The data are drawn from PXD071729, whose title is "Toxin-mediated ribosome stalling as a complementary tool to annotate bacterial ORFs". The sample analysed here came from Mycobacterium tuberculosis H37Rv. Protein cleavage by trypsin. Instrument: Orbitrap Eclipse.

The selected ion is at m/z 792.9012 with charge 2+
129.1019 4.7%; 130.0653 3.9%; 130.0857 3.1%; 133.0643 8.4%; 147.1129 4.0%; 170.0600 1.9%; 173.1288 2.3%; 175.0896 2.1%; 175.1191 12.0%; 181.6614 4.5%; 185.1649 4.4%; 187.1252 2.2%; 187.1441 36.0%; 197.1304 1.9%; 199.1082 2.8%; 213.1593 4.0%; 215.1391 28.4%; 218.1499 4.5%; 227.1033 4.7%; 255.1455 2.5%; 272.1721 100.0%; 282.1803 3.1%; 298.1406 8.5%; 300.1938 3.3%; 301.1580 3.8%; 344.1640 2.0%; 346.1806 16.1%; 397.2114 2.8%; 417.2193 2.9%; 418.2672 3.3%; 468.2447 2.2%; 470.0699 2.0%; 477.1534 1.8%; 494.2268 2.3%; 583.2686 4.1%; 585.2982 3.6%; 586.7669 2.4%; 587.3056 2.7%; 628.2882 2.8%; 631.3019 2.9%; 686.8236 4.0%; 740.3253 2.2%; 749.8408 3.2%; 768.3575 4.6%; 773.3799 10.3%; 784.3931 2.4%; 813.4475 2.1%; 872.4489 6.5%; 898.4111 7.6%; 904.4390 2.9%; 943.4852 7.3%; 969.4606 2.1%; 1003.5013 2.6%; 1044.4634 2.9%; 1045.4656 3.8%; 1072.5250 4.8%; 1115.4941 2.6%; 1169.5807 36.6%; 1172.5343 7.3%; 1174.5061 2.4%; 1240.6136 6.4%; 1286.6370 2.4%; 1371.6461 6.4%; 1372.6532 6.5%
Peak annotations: {"175.1191": "y(1)", "631.3019": "y(5)", "768.3575": "y(6)", "1044.4634": "y(8)", "1115.4941": "y(9)", "1172.5343": "y(10)", "586.7669": "y(10)^2", "1372.6532": "y(12)", "686.8236": "y(12)^2", "213.1593": "b(2)", "300.1938": "b(3)", "282.1803": "b(3)-18", "185.1649": "a(2)", "784.3931": "prec-17^2", "1045.4656": "y(8) 13C"}
ID: IVSIGAFEHFGHDR, 90%
PTMs: none; Molecular formula: C72H105N21O20; Explained intensity: 15%; Backbone bonds with an ion: 8 of 13; Protein match: Cyclopropane mycolic acid synthase MmaA2 (mmaA2, Q79FX6); Neutral mass: 1583.788 Da; Residues whose order the peaks leave open: I1-V2, F7-E8, F10-D13
Further peaks fit a co-eluting peptide: TIMAPEAVGESLDPR [z=2] - b(2) 215.1391, y(2) 272.1721, b(3) 346.1806, b(4) 417.2193, y(7) 773.3799, y(8) 872.4489, y(9) 943.4852, y(10) 1072.5250, y(11) 1169.5807, y(12) 1240.6136